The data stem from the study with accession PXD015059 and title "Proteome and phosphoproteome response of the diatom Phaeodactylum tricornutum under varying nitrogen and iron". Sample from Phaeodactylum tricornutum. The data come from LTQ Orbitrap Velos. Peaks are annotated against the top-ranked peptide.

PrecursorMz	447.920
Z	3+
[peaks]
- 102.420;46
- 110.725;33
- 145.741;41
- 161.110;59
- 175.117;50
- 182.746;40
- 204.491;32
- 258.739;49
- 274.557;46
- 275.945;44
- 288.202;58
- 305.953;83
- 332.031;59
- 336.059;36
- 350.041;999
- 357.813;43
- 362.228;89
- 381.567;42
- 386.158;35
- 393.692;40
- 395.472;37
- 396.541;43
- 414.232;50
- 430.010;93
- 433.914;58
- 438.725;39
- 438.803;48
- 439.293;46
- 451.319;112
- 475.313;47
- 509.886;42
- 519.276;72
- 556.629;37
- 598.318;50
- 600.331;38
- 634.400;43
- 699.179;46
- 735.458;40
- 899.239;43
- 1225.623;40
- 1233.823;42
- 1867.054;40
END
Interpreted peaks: none made
Best match: unassigned
Observed mass: 1340.738 Da